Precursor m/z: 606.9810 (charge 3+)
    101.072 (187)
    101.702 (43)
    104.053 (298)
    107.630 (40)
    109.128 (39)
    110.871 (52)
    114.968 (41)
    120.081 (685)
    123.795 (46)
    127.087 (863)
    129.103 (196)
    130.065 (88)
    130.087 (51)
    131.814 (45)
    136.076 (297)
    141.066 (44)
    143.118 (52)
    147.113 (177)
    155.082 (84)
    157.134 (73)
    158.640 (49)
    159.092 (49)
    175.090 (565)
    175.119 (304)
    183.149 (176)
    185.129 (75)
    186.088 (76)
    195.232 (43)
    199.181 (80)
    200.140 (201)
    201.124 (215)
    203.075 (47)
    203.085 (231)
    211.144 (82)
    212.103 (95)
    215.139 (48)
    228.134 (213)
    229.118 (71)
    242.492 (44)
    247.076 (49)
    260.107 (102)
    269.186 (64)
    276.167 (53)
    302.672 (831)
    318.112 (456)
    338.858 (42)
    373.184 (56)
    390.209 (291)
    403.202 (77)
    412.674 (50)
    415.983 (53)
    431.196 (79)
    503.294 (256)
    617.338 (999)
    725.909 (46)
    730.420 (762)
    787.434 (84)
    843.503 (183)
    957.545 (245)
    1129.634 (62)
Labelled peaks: Q immonium = 101.072 | M immonium = 104.053 | a2 = 175.090 | y1 = 175.119 | AN internal = 186.088 | NI-28 internal = 200.140 | DI-28 internal = 201.124 | b2 = 203.085 | NI internal = 228.134 | DI internal = 229.118 | MD internal = 247.076 | MQ internal = 260.107 | y2 = 276.167 | b3 = 318.112 | y3-17 = 373.184 | y3 = 390.209 | a4 = 403.202 | b4 = 431.196 | y4 = 503.294 | y5 = 617.338 | y6 = 730.420 | y7 = 843.503 | y8 = 957.545 | y10 = 1129.634
Likeliest peptide: AMDIMQTANILNINTR (confident)
Calculated mass: 1817.9128 Da
Matched intensity: 55%
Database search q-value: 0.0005
Precursor neutral mass: 1817.921 Da

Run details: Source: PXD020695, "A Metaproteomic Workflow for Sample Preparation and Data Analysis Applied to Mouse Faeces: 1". The sample: organism: mouse gut metagenome; material: faeces. The proteins had been digested by trypsin. Instrument used: Q Exactive HF. Fragmentation used: HCD.